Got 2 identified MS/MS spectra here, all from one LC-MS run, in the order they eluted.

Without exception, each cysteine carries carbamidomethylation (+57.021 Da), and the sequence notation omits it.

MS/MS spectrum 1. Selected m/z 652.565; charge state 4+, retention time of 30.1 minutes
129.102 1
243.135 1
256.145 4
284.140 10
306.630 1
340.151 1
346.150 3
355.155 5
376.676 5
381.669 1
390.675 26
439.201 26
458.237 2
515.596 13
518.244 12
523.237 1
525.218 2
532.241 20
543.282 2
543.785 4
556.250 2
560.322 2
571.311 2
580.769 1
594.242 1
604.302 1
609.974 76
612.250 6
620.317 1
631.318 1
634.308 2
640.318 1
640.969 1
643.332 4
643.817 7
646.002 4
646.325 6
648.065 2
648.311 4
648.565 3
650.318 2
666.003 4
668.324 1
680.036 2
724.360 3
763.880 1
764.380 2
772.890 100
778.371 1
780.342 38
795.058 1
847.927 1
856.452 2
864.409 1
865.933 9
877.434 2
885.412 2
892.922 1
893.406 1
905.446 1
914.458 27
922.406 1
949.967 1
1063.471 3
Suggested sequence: SHHYSPAPWPLRPTNSEETCIK
How sure: 0.99
Modified residues: only the fixed ones
Explained intensity: 84%
Annotation: 772.890: y(13)++ | 609.974: y(15)+++ | 780.342: b(7) | 914.458: y(15)++ | 439.201: b(8)++ | 390.675: b(7)++ | 532.241: b(9)++ | 515.596: y(13)+++ | 284.140: PW internal | 865.933: y(14)++ | 612.250: b(5) | 355.155: b(6)++ | 256.145: PW-CO internal | 648.311: p-NH3++++ | 666.003: y(17)+++ | 1063.471: b(9) | 648.565: p-NH3++++ isotope | 724.360: y(12)++ | 346.150: b(6)-H2O++ | 543.282: b(14)+++ | 525.218: b(4) | 650.318: y(5) | 648.065: p-H2O++++ | 764.380: y(13)-NH3++ | 763.880: b(13)++ | 905.446: y(15)-H2O++ | 129.102: y(1)-H2O | 580.769: b(10)++ | 381.669: b(7)-H2O++ | 306.630: b(5)++ | 523.237: b(9)-H2O++ | 949.967: y(16)++ | 594.242: b(5)-H2O | 795.058: y(20)+++

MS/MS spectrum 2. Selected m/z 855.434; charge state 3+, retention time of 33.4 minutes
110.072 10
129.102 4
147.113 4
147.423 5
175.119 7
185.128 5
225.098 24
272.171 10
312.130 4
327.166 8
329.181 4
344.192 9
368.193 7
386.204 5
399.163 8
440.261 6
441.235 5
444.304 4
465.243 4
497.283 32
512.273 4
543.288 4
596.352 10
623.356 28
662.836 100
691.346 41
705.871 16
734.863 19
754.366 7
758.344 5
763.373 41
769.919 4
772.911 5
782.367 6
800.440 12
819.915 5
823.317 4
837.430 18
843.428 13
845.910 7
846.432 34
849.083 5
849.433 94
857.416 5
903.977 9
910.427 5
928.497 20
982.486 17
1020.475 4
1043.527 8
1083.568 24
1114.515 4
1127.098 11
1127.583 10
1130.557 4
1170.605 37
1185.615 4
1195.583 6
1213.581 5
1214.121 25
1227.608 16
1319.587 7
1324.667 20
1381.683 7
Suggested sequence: HSSSPYVVYPSDKPFLNSDLRR
How sure: 0.90
Modified residues: none
Explained intensity: 36%
Annotation: 849.433: p-H2O+++ | 1170.605: y(20)++ | 623.356: y(10)++ | 1214.121: y(21)++ | 1083.568: y(18)++ | 225.098: b(2) | 1127.098: y(19)++ | 110.072: H immonium | 903.977: y(15)++ | 399.163: b(4) | 1319.587: b(12) | 175.119: y(1) | 1195.583: b(21)++ | 857.416: b(8) | 772.911: y(13)++ | 758.344: b(7) | 1020.475: b(9) | 312.130: b(3) | 444.304: y(3)

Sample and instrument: Recorded for this sample: run type: standard. Fragmentation technique: HCD. These are synthetic peptides, not a digest.